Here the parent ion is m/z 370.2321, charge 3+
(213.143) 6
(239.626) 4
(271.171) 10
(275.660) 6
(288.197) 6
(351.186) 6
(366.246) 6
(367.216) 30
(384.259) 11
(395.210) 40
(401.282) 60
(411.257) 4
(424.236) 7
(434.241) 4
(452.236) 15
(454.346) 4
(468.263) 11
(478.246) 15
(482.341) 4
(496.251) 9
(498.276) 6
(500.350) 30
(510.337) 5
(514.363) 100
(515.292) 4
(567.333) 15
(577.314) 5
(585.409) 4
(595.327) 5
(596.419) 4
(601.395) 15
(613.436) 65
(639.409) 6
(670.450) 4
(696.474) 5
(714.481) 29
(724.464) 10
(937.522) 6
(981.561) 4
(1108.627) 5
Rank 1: RTHTVLLRL (0.99)
Intensity explained: 74%
Bond coverage: 5 of 8
Protein: Thrombospondin-3 (THBS3, P49746)
Taxon: Homo sapiens
Neutral mass: 1107.674 Da
Residues the ladder does not order: R1-H3, R8-L9
Fragment assignments: b4-H2O^2 = 239.626, y2-NH3 = 271.171, y2 = 288.197, a3 = 367.216, y3-NH3 = 384.259, b3 = 395.210, y3 = 401.282, b7^2 = 411.257, a4 = 468.263, b4-H2O = 478.246, internal VLLR = 482.341, b4 = 496.251, y4 = 514.363, a5 = 567.333, b5-H2O = 577.314, b5 = 595.327, y5-NH3 = 596.419, y5 = 613.436, y6-H2O = 696.474, y6 = 714.481

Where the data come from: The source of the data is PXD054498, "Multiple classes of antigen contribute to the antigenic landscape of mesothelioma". Sample organism: Homo sapiens. Sample conditions: material: pleural effusion cells; clinical group: epithelioid malignant pleural mesothelioma; extract: HLA class I peptides (W6/32 immunoprecipitation). Keep in mind that nobody digested this sample with a protease before measuring it. Acquisition was done on Bruker Daltonics timsTOF series.